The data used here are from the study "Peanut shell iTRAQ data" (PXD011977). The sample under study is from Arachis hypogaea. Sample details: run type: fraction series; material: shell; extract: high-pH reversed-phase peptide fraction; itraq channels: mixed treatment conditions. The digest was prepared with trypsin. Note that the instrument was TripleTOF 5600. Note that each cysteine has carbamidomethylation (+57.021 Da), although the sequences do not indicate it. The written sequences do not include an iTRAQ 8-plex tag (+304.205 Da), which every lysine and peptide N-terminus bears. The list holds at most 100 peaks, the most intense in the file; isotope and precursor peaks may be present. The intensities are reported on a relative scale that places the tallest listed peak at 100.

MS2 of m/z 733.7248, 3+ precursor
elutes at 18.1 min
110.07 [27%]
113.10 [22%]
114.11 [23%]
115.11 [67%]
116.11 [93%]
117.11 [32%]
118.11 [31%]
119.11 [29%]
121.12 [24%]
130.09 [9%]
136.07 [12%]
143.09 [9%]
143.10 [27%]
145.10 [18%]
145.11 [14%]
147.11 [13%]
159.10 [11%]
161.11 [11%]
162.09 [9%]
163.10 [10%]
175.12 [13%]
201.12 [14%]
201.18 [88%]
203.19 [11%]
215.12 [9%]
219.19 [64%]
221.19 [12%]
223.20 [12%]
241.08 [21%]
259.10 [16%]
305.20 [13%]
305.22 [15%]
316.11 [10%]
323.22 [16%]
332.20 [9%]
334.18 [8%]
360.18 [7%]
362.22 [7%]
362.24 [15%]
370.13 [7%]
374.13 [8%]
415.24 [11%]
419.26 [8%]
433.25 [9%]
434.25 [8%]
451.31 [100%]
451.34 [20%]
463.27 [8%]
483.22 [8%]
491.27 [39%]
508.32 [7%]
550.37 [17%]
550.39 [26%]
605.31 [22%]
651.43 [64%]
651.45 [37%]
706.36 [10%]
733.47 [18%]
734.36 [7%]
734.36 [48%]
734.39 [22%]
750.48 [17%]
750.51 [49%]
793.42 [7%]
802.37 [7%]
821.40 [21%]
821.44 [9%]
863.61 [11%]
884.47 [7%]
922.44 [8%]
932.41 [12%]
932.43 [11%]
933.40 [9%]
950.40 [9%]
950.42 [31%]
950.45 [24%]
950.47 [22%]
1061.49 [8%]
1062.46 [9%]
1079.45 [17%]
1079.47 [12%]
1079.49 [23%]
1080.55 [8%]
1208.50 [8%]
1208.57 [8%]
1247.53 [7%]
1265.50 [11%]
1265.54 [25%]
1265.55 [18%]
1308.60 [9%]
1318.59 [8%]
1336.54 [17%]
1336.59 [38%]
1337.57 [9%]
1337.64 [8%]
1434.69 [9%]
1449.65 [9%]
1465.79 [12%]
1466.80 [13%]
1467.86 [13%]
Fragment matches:
* 451.31 = y1 +K
* 550.39 = y2 +V
* 651.43 = y3 +T
* 750.51 = y4 +V
* 1465.79 = y11
* 362.24 = b1 +G
* 491.27 = b2 +E
* 605.31 = b3 +N
* 821.40 = b5 +ES
* 950.45 = b6 +E
* 1079.49 = b7 +E
* 1265.54 = b9 +EG
* 1336.59 = b10 +A
* 1449.65 = b11 +I
* 932.43 = b6-18
* 933.40 = b6-17
* 1061.49 = b7-18
* 1062.46 = b7-17
* 1247.53 = b9-18
* 1318.59 = b10-18
* 463.27 = a2
* 922.44 = a6
* 316.11 = EEG internal
* 113.10 = reporter
* 114.11 = reporter
* 115.11 = reporter
* 116.11 = reporter
* 117.11 = reporter
* 118.11 = reporter
* 119.11 = reporter
* 121.12 = reporter
* 1466.80 = y11 iso1
Best hit: GENESEEEGAIVTVK (prob. 99%)
PTMs: only the fixed ones; Chemical formula: C79[13C]14H155N23[15N]2O35; Bonds covered: 13 of 14; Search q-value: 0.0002